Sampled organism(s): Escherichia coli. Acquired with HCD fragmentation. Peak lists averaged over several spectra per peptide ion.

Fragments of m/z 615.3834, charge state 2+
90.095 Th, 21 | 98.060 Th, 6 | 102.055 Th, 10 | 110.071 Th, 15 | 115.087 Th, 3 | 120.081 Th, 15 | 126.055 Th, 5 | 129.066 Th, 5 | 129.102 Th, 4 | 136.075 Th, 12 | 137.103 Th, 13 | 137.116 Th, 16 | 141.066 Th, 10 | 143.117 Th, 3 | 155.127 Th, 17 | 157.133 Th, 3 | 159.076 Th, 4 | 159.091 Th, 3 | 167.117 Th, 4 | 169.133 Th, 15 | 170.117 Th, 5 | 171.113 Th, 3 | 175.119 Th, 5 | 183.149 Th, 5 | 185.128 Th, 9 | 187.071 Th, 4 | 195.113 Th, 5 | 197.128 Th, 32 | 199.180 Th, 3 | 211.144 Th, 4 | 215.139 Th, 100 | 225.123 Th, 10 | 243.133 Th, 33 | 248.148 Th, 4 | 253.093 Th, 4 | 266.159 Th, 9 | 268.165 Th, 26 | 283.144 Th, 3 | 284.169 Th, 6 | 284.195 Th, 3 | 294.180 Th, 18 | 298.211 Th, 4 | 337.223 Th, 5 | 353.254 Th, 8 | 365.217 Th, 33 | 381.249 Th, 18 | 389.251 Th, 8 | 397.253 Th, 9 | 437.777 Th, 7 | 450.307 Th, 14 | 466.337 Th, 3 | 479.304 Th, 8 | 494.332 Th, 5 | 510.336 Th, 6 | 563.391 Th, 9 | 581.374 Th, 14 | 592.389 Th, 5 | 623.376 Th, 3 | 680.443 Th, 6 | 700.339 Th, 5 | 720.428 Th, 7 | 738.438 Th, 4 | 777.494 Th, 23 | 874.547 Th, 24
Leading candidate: ELLPPVALLEK(+8.01)
Confidence in the match: secure, 99%
Other possibilities: none in contention
Molecular formula: C52[13C]6H100N10[15N]2O16
Monoisotopic mass: 1228.7522 Da
Share of listed intensity explained: 71%
Source protein: Phospho-2-dehydro-3-deoxyheptonate aldolase, Phe-sensitive (aroG, P0AB91)
Organism: Escherichia coli
Order not shown by the fragments: E1-L2
Explained peaks:
  102.055 a1
  137.116 y1-H2O
  143.117 internal VA-CO
  155.127 y1
  157.133 internal AL-CO
  167.117 internal PP-CO
  169.133 internal PV-CO
  171.113 internal VA
  183.149 internal LP-CO
  185.128 internal AL
  195.113 internal PP
  197.128 internal PV
  211.144 internal LP
  215.139 a2
  225.123 b2-H2O
  243.133 b2
  266.159 y2-H2O
  268.165 internal PVA
  284.169 y2
  284.195 internal VAL
  294.180 internal PPV
  298.211 internal ALL
  365.217 internal PPVA
  381.249 internal PVAL
  389.251 y7²⁺
  397.253 y3
  437.777 y8²⁺
  494.332 internal PVALL
  510.336 y4
  581.374 y5
  623.376 internal PVALLE
  680.443 y6
  720.428 b7
  777.494 y7
  874.547 y8